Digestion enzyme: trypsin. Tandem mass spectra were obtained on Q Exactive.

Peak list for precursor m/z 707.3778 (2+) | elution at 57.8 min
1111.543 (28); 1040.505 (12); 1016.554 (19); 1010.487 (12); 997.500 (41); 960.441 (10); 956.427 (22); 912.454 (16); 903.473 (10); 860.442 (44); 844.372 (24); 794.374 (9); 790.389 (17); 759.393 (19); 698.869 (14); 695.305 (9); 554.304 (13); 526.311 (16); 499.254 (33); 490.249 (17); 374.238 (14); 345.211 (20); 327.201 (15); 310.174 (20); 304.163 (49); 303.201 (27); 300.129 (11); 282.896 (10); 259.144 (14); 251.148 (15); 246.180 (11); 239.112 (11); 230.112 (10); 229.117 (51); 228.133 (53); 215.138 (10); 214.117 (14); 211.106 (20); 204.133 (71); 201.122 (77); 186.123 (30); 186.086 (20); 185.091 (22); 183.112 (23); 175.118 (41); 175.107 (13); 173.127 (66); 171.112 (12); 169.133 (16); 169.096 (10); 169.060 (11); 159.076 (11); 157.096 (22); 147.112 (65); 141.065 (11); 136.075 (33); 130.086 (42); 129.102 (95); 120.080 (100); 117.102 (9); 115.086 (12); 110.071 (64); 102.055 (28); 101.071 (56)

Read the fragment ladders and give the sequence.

A precursor at m/z 707.3778 with charge 2+ means a neutral mass of 1412.741 Da.

In the y series, reading runs from the C-terminus and begins at water plus a proton (19.018):
y1 147.112: +128.094 = K
y2 204.133: +57.021 = G
y3 303.201: +99.068 = V
y4 374.238: +71.037 = A
y ion 759.393: +385.155 = an unassigned stretch
y ion 860.442: +101.049 = T
y ion 997.500: +137.058 = H
Beyond the last y ion, up to the whole peptide (MH+): 416.25 = an unassigned stretch

b ladder, starting at 1.007 for a proton, read from the N-terminus:
b ion 157.096: +156.089 = maybe R, or G + V; order not shown
b ion 304.163: +147.067 = F
b ion 554.304: +250.141 = maybe H + L/I; order not shown
b ion 912.454: +358.150 = an unassigned stretch
b ion 1040.505: +128.051 = Q
b ion 1111.543: +71.038 = A
Delta mass, final b ion to full peptide (MH+ minus water): 284.19 = maybe K + R; order not shown

The complement of y 997.500 lies 113.09 from b 304.163: L/I
The complement of y 759.393 lies 257.09 from b 912.454: maybe C(+57.02) + P, or E + Q; order not shown

Together the steps give {156.089}FLHT{257.09}QAVGK, with each open stretch written as its mass. I and L are not distinguished.

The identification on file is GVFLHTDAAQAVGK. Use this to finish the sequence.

Gap 156.089 -> GV (156.090)
Gap 257.09 -> DAA (257.101)
Total: 1412.741 Da calculated, 1412.741 Da from the precursor.

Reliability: high
Labelled peaks:
147.112,y1
204.133,y2
303.201,y3
374.238,y4
759.393,y8
860.442,y9
997.500,y10
499.254,y10(2+)
157.096,b2
304.163,b3
554.304,b5
912.454,b9
1040.505,b10
1111.543,b11
130.086,y1-NH3
186.123,y2-H2O
490.249,y10-H2O(2+)
129.102,a2
526.311,a5
171.112,internal AV
228.133,internal AVG
239.112,internal HT
251.148,internal LH
101.071,Q immonium
110.071,H immonium
120.080,F immonium